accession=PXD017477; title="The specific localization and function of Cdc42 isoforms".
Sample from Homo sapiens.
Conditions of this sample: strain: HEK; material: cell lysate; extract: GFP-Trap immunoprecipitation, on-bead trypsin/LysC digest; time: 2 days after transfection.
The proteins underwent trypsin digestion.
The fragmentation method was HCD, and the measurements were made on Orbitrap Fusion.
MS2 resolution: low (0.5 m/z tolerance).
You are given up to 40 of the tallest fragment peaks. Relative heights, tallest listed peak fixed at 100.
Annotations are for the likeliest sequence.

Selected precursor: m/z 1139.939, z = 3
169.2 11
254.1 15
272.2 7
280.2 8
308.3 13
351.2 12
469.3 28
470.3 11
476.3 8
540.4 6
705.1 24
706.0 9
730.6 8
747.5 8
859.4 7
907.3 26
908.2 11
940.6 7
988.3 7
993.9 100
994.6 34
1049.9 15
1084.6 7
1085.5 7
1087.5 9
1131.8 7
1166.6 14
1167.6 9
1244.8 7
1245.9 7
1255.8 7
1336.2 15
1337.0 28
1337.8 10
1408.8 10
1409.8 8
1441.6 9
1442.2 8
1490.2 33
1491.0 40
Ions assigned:
m/z 469.3: y4
m/z 540.4: y5
m/z 1408.8: y13
m/z 907.3: y17++
m/z 1336.2: y26++
m/z 1441.6: y28++
m/z 1490.2: y29++
m/z 993.9: y29+++
m/z 1049.9: y31+++
m/z 1087.5: y32+++
m/z 272.2: b3
m/z 747.5: b8
m/z 1166.6: b24++
m/z 254.1: b3-H2O
m/z 351.2: b4-H2O
m/z 705.1: y13++ or y20-H2O+++
m/z 470.3: y4 M+1
m/z 1409.8: y13 M+1
Peptide candidates:
* ASLPAPPLPGVNSSSETPPPLPPKSPSFQAPPQK | 0.90
Modified residues: none
Chemical formula: C156H245N39O47
Theoretical neutral mass: 3416.7980 Da
Bonds covered: 10 of 33
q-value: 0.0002
Taxon: Homo sapiens